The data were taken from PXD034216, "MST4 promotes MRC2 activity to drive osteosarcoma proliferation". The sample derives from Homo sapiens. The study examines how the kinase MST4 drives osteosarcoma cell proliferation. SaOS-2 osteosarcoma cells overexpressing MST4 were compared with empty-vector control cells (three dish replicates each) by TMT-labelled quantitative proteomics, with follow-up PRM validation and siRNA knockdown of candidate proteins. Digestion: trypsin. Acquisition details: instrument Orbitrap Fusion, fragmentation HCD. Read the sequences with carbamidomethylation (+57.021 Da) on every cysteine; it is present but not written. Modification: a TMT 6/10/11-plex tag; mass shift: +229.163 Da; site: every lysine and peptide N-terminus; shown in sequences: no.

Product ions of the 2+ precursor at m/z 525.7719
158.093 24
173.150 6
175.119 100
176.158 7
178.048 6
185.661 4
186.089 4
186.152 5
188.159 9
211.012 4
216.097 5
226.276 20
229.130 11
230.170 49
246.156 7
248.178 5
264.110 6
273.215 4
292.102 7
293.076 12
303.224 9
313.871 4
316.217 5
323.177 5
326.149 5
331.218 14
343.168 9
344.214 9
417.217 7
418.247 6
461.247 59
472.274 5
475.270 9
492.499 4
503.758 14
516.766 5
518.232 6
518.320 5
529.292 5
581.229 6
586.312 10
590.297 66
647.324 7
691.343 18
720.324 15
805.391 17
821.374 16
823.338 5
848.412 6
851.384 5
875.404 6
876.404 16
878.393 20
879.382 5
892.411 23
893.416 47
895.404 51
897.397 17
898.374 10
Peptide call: TSGDTNAR (0.99)
Mods: only the fixed ones | Calculated mass: 1049.5304 Da | Bonds covered: 7 of 7 | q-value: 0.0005 | Protein: Nuclear pore complex protein Nup93 (NUP93, Q8N1F7) | Location: 803-810 | Taxon: Homo sapiens | Observed mass: 1049.529 Da | Order not shown by the fragments: none
Fragment matches: {"175.119": "y1", "246.156": "y2", "461.247": "y4", "720.324": "y7", "331.218": "b1", "418.247": "b2", "475.270": "b3", "590.297": "b4", "691.343": "b5", "805.391": "b6", "158.093": "y1-NH3", "229.130": "y2-NH3", "343.168": "y3-NH3", "303.224": "a1", "516.766": "prec-H2O 2+", "186.089": "internal NA", "216.097": "internal TN", "230.170": "whole tag"}